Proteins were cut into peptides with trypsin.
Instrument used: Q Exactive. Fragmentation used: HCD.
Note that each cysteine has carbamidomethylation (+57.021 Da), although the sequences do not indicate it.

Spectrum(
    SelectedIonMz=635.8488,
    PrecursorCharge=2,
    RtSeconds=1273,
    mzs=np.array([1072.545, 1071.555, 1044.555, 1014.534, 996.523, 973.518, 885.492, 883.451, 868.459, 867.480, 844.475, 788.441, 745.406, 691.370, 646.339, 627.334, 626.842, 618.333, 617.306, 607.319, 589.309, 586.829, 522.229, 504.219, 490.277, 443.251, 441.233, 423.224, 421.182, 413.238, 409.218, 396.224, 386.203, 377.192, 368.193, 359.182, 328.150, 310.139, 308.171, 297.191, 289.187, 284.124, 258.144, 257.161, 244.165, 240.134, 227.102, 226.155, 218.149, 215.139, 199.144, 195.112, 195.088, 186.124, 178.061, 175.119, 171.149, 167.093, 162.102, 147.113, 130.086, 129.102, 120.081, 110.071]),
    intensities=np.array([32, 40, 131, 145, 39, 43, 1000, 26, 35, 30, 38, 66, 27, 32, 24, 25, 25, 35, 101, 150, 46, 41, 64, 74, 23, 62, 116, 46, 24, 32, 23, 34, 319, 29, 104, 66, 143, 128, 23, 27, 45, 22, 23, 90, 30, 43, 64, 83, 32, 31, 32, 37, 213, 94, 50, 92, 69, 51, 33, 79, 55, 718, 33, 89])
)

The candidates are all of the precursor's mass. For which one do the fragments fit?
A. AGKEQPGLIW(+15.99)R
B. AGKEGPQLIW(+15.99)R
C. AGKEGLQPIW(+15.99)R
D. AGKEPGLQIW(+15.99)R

It is D, AGKEPGLQIW(+15.99)R. Looking at matched b and y ions, we get 8 for A, 8 for B, 8 for C and 10 for D.

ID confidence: good
Annotated peaks:
- 175.119: y1
- 240.134: b3-NH3
- 257.161: b3
- 284.124: int(EPG)
- 359.182: y2-H2O
- 368.193: b4-H2O
- 377.192: y2
- 386.203: b4
- 396.224: int(PGLQ)
- 443.251: y7++
- 490.277: y3
- 618.333: y4
- 626.842: precursor-H2O++
- 627.334: precursor-NH3++
- 788.441: y6
- 868.459: y7-NH3
- 885.492: y7
- 996.523: y8-H2O
- 1014.534: y8